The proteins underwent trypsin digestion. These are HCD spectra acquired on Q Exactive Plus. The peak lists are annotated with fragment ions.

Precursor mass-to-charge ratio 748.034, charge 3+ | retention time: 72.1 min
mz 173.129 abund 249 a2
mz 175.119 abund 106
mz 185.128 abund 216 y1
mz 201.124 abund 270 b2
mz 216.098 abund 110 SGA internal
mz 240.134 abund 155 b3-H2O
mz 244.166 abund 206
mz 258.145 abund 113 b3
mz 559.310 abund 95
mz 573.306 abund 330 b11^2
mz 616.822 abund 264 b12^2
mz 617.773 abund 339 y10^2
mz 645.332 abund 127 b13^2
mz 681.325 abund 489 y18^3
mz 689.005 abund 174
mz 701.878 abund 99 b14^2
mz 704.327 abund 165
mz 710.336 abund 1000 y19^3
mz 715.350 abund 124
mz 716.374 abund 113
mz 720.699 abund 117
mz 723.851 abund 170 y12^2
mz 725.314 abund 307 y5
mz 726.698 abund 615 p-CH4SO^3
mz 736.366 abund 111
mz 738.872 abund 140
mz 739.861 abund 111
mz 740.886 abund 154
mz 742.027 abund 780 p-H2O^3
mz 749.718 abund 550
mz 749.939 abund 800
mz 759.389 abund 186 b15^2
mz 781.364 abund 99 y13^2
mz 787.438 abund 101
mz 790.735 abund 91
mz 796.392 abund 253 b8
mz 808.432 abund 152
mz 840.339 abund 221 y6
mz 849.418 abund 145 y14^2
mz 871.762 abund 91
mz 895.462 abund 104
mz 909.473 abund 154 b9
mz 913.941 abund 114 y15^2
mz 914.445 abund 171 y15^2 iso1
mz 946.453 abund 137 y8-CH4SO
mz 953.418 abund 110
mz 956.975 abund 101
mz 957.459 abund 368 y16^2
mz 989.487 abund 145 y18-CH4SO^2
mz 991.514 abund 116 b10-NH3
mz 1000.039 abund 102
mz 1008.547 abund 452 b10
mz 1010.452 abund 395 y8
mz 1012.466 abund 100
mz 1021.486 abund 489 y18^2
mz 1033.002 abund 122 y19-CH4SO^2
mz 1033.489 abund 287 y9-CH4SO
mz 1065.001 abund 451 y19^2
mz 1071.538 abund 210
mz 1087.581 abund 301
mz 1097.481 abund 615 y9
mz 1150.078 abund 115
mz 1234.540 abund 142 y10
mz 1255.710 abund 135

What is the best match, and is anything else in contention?
ISGASEK[Label:13C(6)15N(2)]DIVHSGLDYTM[Oxidation]ER[Label:13C(6)15N(4)]
Certainty: confident, 99%
Also possible: n/a